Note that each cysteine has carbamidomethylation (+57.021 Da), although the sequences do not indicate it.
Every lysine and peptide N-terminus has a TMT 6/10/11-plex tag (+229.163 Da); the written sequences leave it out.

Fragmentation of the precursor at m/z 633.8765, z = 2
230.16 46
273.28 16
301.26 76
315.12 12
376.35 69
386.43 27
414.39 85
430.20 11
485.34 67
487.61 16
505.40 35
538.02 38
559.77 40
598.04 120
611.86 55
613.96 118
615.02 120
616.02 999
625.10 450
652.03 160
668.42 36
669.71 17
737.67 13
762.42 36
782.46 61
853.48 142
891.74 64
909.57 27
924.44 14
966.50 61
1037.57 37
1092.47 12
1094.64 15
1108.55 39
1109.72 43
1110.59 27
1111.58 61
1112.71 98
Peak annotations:
- 376.35: y1
- 505.40: y2
- 668.42: y3
- 782.46: y4
- 853.48: y5
- 966.50: y6
- 301.26: b1
- 414.39: b2
- 485.34: b3
- 762.42: b5
- 273.28: a1
- 386.43: a2
- 625.10: parent-H2O^2
Peptide call: AIANYEK 99%
Mass error: -0.1 ppm | Share of listed intensity explained: 34% | Cleavages seen: 6 of 6 | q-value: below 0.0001 | Order taken from the database: none

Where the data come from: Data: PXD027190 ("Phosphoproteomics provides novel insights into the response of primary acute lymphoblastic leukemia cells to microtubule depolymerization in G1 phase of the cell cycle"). The sample material stems from Homo sapiens. The study asks which protein expression and phosphorylation changes follow microtubule depolymerization by vincristine in G1-phase primary acute lymphoblastic leukemia cells. Elutriated G1 cells were treated with vehicle or vincristine for 12 h, with or without palbociclib pretreatment to block death induction, in biological triplicate and measured by TMT-multiplexed phosphoproteomics and total proteomics. Sample conditions: strain: ALL-5 primary acute lymphoblastic leukemia cells; material: cells (G1 phase, elutriated); health: acute lymphoblastic leukemia; medium: Iscove's Modified Dulbecco's Medium with supplements; extract: phosphopeptide enriched (TiO2 and Fe-NTA). Digest: trypsin. The instrument in this experiment was Orbitrap Fusion Lumos. Fragment masses are of low resolution, good to about 0.5 m/z.